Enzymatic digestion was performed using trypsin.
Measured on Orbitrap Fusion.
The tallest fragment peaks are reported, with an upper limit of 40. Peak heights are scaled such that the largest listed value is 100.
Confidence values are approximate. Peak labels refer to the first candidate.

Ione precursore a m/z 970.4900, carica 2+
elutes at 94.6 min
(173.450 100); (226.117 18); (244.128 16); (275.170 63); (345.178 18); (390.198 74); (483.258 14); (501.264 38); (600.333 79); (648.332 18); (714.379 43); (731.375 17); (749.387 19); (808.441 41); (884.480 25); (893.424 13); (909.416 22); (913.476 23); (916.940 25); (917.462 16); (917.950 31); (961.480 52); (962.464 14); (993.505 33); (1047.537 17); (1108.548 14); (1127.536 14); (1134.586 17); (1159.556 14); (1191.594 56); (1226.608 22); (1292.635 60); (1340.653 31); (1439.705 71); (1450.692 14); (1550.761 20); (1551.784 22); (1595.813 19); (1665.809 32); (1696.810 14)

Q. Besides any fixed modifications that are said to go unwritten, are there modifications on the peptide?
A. Yes, record deamidation on N16.

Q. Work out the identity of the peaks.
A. 275.170 = y3, 390.198 = y4, 600.333 = y6, 714.379 = y7, 884.480 = y9, 1047.537 = y10, 1134.586 = y11, 1191.594 = y12, 1292.635 = y13, 1439.705 = y14, 1595.813 = y16, 244.128 = b2, 345.178 = b3, 501.264 = b5, 648.332 = b6, 749.387 = b7, 893.424 = b9, 1127.536 = b11, 1226.608 = b12, 1340.653 = b13, 1550.761 = b15, 1665.809 = b16, 226.117 = b2-H2O, 483.258 = b5-H2O, 731.375 = b7-H2O, 961.480 = precursor-H2O^2

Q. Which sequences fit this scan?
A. DKTGVFTGSYAVNPLN[Deamidated]GAK, very high, 99%

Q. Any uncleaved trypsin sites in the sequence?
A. 1 found, after K2.

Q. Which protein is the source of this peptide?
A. leucine--tRNA ligase (CLOSTASPAR_03312, C0D223, [Clostridium] asparagiforme), residues 62 to 80.

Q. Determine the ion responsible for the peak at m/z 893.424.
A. m/z 893.424 corresponds to b9, i.e. the first 9 residues (DKTGVFTGS), charge 1+.